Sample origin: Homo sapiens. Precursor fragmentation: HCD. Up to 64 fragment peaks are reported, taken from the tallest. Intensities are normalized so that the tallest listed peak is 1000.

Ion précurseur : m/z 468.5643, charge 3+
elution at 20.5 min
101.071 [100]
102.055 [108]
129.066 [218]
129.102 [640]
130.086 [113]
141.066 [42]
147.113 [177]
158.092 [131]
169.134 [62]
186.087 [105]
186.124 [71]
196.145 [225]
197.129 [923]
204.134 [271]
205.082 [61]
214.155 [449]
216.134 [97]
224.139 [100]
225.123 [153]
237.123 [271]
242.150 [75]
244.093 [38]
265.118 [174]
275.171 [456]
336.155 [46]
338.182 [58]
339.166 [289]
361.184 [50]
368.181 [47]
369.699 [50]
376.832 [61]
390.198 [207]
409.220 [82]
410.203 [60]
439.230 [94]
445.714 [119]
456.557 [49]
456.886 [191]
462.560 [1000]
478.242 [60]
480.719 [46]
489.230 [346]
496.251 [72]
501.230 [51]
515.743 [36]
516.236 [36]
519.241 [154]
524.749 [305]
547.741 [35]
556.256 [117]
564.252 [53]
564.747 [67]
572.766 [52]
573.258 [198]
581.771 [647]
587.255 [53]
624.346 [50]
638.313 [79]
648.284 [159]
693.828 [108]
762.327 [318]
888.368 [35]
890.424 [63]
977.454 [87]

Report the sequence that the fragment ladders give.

For the precursor at m/z 468.5643 in charge state 3+, the neutral mass is 1402.671 Da.

y series, read from the C-terminus, starting from water plus a proton (19.018):
y1 147.113: +128.095 = K
y2 204.134: +57.021 = G
y3 275.171: +71.037 = A
y4 390.198: +115.027 = D
y5 519.241: +129.043 = E
y6 648.284: +129.043 = E
y7 762.327: +114.043 = N
y8 890.424: +128.097 = K
y9 977.454: +87.030 = S
Interval from the last y ion to the full peptide (MH+): 426.22 = a gap that this step does not resolve

So far the sequence reads {426.22}SKNEEDAGK, with masses in place of the unread parts.

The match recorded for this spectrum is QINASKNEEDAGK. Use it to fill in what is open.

Gap 426.22 -> QINA (426.223)
Peptide mass: 1402.669 Da (calculated).

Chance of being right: 99%
Identified fragments:
| m/z | ion |
|---|---|
| 462.560 | prec-H2O(3+) |
| 581.771 | y11(2+) |
| 129.102 | y1-H2O |
| 275.171 | y3 |
| 214.155 | a2 |
| 489.230 | y9(2+) |
| 762.327 | y7 |
| 524.749 | y10(2+) |
| 339.166 | b3-NH3 |
| 204.134 | y2 |
| 129.066 | int AG |
| 390.198 | y4 |
| 573.258 | y11-NH3(2+) |
| 147.113 | y1 |
| 648.284 | y6 |
| 519.241 | y5 |
| 225.123 | b2-NH3 |
| 158.092 | int NA-CO |
| 445.714 | y8(2+) |
| 556.256 | b10-H2O(2+) |
| 130.086 | y1-NH3 |
| 102.055 | immonium E |
| 186.087 | int NA |
| 224.139 | b2-H2O |
| 101.071 | a1 |
| 216.134 | int SK |
| 977.454 | y9 |
| 409.220 | b4-H2O |
| 638.313 | y12(2+) |
| 242.150 | b2 |
| 496.251 | b5-H2O |
| 186.124 | y2-H2O |
| 890.424 | y8 |
| 410.203 | b4-NH3 |
| 338.182 | b3-H2O |
| 572.766 | y11-H2O(2+) |
| 501.230 | y5-H2O |
| 369.699 | b7-H2O(2+) |
| 624.346 | b6-H2O |
| 480.719 | y9-NH3(2+) |
| 244.093 | int NE |
| 516.236 | y10-NH3(2+) |
| 515.743 | y10-H2O(2+) |